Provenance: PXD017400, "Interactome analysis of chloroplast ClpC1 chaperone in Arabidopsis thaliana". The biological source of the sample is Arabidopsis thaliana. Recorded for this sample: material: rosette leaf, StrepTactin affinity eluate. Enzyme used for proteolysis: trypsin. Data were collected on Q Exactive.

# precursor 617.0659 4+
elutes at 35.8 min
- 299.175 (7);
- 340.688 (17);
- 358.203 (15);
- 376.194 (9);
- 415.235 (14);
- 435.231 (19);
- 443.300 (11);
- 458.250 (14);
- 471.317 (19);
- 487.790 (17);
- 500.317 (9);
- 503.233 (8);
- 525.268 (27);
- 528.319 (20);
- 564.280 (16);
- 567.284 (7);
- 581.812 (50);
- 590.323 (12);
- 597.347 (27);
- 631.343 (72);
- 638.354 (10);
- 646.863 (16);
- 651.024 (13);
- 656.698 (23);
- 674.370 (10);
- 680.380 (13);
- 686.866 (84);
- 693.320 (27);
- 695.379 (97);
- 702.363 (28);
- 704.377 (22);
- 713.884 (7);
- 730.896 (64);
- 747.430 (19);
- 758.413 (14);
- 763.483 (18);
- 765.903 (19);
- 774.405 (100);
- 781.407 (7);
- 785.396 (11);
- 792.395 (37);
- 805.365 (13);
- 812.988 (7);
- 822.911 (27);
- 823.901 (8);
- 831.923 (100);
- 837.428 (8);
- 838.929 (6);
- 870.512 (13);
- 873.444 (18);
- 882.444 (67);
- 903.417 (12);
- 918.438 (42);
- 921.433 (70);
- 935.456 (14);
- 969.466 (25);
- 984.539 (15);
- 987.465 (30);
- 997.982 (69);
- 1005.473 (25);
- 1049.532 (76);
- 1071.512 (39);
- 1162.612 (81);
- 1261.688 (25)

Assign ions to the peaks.
internal-PLFG at 415.235; y3 at 435.231; y8^2 at 525.268; b5 at 528.319; y4 at 564.280; y9^2 at 581.812; y10^2 at 631.343; a6 at 674.370; y11-17^2 at 686.866; y5 at 693.320; y11^2 at 695.379; b6 at 702.363; y12^2 at 730.896; y13-17^2 at 765.903; y13^2 at 774.405; b7-18 at 785.396; y6 at 792.395; y14-18^2 at 822.911; y14^2 at 831.923; b15^2 at 837.428; y15-18^2 at 873.444; y15^2 at 882.444; y7-18 at 903.417; b8 at 918.438; y7 at 921.433; y16^2 at 969.466; b9-18 at 987.465; y17^2 at 997.982; b9 at 1005.473; y8 at 1049.532; y18^2 at 1071.512; y9 at 1162.612; y10 at 1261.688

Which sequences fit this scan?
* LPLFGC(pam)TDSAQVLKEVEEC(cam)KK [0.90]

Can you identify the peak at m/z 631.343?
It is y10^2 at m/z 631.343: the last 10 residues (VLKEVEECKK), charge 2+.

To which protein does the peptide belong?
Ribulose bisphosphate carboxylase small subunit 2B, chloroplastic (RBCS-2B, P10797), residues 127 to 147; the same sequence is also encoded elsewhere (other genes: 5).

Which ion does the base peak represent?
m/z: 774.405 | Ion: y13^2 | Description: the last 13 residues (SAQVLKEVEECKK), charge 2+